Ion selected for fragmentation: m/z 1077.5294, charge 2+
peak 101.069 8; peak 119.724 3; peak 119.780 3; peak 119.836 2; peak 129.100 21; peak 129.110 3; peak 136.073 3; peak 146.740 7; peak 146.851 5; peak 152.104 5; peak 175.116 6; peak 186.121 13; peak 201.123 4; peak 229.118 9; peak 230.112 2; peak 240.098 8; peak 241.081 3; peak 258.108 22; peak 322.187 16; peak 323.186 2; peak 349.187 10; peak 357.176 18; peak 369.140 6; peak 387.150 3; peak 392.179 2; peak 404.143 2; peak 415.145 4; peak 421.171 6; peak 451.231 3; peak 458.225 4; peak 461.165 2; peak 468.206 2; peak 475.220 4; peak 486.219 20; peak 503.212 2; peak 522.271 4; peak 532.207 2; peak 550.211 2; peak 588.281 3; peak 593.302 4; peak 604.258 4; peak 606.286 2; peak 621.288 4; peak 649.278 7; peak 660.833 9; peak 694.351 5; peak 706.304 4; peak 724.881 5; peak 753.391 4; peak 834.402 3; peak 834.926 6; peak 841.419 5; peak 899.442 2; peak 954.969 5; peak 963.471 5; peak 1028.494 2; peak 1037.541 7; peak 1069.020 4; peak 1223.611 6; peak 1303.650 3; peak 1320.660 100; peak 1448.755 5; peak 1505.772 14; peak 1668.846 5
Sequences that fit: {"VEQEYGKPGEK(cr)FTAAEFR": "99%"}
Modifications: crotonylation on K11
Formula: C98H144N24O31
Mass error: +0.6 ppm
Bond coverage: 14 of 17
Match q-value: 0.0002
Source protein: Isoleucine--tRNA ligase (ileS, P00956)
Position in protein: 106-123
Protein's organism: Escherichia coli
Peak assignments:
  136.073 immonium Y
  201.123 a2
  229.118 b2
  230.112 internal-EQ-CO
  240.098 internal-EQ-H2O
  258.108 internal-EQ
  322.187 y2
  349.187 internal-YGK
  357.176 b3
  369.140 internal-EQE-H2O
  387.150 internal-EQE
  421.171 internal-QEY
  451.231 y3
  458.225 a4
  468.206 b4-H2O
  486.219 b4
  522.271 y4
  550.211 internal-EQEY
  593.302 y5
  621.288 a5
  649.278 b5
  660.833 y11²⁺
  694.351 y6
  706.304 b6
  724.881 y12²⁺
  753.391 y13²⁺
  834.402 b7
  834.926 y14²⁺
  841.419 y7
  899.442 y15²⁺
  954.969 y16-NH3²⁺
  963.471 y16²⁺
  1037.541 y8
  1069.020 p-NH3²⁺
  1223.611 y10
  1320.660 y11
  1448.755 y12
  1505.772 y13
  1668.846 y14

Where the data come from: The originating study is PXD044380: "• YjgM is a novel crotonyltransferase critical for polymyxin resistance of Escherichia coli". The sample was sourced from Escherichia coli. Sample conditions: material: whole-cell protein; genotype: wild type; extract: crotonyl-lysine peptide enrichment. Enzymatic digestion was performed using trypsin. The mass spectrometer used was Q Exactive, with HCD as the fragmentation method.